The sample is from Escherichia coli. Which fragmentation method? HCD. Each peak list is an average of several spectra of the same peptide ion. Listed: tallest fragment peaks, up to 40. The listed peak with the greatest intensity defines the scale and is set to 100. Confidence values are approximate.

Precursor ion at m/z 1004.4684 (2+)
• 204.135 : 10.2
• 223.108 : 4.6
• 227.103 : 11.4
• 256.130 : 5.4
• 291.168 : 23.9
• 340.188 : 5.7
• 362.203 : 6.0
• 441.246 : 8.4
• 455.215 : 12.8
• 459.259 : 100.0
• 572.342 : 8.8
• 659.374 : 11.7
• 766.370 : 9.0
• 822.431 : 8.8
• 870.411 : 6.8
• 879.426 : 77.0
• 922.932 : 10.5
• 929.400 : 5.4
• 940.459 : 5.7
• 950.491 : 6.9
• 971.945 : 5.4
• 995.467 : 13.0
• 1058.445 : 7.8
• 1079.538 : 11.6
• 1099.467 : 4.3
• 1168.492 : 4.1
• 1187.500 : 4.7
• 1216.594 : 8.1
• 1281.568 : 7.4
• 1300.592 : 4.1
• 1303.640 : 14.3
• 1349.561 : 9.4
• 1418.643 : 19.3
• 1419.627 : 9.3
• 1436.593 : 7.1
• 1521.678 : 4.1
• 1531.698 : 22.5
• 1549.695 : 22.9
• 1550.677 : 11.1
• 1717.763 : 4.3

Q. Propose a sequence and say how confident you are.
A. YSPELDSHEQYSLPASGK
Chance of being right: 99%
Runners-up: none in contention

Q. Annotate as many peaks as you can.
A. {"204.135": "y2", "223.108": "a2", "227.103": "PE internal", "256.130": "PAS internal", "291.168": "y3", "340.188": "PEL internal", "362.203": "y4", "441.246": "y5-H2O", "455.215": "PELD internal", "459.259": "y5", "572.342": "y6", "659.374": "y7", "766.370": "y14^2+", "822.431": "y8", "870.411": "y16-H2O^2+", "879.426": "y16^2+", "922.932": "y17^2+", "929.400": "b8", "950.491": "y9", "995.467": "p-H2O^2+", "1058.445": "b9", "1079.538": "y10", "1168.492": "b10-H2O", "1216.594": "y11", "1303.640": "y12", "1349.561": "b11", "1418.643": "y13", "1419.627": "y13 isotope", "1436.593": "b12", "1521.678": "a13", "1549.695": "b13", "1550.677": "b13 isotope", "1717.763": "b15"}

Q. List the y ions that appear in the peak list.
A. y2, y3, y4, y5, y6, y7, y8, y9, y10, y11, y12, y13, y14, y16 and y17.

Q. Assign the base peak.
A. mz=459.259; ion=y5; description=the last 5 residues (PASGK), charge 1+